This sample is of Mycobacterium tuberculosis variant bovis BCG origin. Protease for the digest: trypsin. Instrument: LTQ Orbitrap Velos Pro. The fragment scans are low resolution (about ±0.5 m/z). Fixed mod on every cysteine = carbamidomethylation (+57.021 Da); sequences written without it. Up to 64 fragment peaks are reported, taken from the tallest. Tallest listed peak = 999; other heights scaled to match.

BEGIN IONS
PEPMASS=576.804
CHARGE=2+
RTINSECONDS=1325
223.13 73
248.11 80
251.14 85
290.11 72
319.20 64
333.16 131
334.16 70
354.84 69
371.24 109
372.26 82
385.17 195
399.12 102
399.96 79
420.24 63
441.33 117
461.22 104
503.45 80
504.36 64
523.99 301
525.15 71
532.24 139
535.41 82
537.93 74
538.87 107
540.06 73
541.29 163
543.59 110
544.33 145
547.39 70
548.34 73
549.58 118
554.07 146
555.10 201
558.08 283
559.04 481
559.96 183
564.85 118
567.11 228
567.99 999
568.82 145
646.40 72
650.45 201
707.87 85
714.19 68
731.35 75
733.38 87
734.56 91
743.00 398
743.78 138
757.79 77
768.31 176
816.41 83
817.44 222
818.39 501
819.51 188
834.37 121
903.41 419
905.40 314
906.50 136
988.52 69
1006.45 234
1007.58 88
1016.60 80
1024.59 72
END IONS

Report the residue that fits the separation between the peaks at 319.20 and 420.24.
The interval measures 101.04 and matches threonine (T), residue mass 101.05.

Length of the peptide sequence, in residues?
Residue count: 10.

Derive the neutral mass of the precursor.
From (m/z − 1.00728) × 2 we get 1151.593 Da.

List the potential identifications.
1. RLDNFSTATK - 99%

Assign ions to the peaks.
y2 248.11
y3 319.20
y4 420.24
y7 768.31
b3 385.17
b5 646.40
b6 733.38
b7 834.37
b8 905.40
b9 1006.45
b7-H2O 816.41
b7-NH3 817.44
b9-H2O 988.52
precursor-H2O^2 567.99
b8 iso1 906.50
b9 iso1 1007.58